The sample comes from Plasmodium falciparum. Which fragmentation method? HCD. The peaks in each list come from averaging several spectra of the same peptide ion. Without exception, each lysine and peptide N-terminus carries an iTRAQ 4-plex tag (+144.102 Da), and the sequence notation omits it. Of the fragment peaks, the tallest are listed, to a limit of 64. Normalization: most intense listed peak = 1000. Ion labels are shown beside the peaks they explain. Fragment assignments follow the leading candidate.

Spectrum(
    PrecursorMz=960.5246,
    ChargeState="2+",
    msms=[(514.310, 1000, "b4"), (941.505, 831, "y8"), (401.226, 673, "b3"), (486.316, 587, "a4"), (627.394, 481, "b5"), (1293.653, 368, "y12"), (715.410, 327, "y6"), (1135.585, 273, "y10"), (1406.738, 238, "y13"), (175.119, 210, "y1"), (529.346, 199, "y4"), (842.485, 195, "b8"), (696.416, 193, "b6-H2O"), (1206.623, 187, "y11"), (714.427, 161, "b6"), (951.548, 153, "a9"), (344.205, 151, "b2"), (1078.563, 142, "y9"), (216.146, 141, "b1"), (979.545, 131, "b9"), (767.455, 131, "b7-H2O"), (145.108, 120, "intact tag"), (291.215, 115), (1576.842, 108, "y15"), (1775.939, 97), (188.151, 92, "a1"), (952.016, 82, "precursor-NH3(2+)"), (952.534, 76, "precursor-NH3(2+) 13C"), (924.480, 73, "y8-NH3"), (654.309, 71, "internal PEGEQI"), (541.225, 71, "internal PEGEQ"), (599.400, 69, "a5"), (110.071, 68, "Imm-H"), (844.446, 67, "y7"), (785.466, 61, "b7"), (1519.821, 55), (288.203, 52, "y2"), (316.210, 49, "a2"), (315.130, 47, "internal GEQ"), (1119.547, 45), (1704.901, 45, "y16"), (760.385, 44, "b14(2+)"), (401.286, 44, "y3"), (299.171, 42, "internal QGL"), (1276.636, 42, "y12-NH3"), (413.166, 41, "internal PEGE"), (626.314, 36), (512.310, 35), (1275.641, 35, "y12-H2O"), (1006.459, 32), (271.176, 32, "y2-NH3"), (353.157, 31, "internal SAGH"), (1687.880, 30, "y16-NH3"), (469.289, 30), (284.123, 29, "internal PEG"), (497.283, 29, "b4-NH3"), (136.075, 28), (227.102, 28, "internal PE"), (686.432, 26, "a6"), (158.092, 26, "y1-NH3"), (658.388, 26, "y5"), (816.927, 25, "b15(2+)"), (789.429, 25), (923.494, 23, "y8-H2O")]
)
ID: AQGLLSAGHPEGEQIIR [99%]
PTMs: only the fixed ones; Elemental formula: C80[13C]3H138N25[15N]O26; Monoisotopic mass: 1919.0347 Da; Bond coverage: 16 of 16; Residues the ladder does not order: none